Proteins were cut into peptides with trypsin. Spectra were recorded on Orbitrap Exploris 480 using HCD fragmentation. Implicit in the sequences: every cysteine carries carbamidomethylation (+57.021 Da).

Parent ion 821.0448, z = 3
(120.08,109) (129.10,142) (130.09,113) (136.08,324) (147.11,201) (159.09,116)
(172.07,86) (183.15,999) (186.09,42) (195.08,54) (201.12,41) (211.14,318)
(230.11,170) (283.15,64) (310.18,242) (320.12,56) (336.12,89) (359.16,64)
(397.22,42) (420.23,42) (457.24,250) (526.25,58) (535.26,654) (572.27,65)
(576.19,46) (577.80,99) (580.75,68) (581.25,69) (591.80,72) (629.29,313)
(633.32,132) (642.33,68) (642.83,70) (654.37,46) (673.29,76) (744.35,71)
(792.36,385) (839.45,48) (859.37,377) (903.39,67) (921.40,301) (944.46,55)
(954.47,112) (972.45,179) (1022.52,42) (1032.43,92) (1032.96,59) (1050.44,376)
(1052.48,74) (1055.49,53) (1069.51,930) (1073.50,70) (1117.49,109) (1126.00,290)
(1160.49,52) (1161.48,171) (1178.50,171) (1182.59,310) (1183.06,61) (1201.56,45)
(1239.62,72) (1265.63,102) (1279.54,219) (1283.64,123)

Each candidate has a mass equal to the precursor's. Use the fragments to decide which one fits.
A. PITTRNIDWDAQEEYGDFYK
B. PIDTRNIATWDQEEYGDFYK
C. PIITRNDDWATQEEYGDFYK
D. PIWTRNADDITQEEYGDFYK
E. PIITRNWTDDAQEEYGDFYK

Answer: D
b and y ions that find a matching peak: 13 for A, 13 for B, 16 for C, 24 for D and 13 for E.

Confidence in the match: 99%
Assigned peaks:
147.11  y1
310.18  y2
457.24  y3
572.27  y4
629.29  y5
792.36  y6
921.40  y7
1050.44  y8
1178.50  y9
1279.54  y10
1032.96  y17++
1126.00  y18++
211.14  b2
397.22  b3
654.37  b5
839.45  b7
420.23  b7++
954.47  b8
1069.51  b9
535.26  b9++
1182.59  b10
591.80  b10++
1283.64  b11
642.33  b11++
129.10  y1-H2O
130.09  y1-NH3
903.39  y7-H2O
1032.43  y8-H2O
1160.49  y9-H2O
1161.48  y9-NH3
580.75  y9-H2O++
1117.49  y18-NH3++
1052.48  b9-NH3
526.25  b9-H2O++
1265.63  b11-H2O
633.32  b11-H2O++
183.15  a2
186.09  internal NA
230.11  internal TQ
320.12  internal GDF
336.12  internal YGD
359.16  internal TQE
120.08  immonium F
136.08  immonium Y
159.09  immonium W
581.25  y9-H2O++ iso1
642.83  b11++ iso1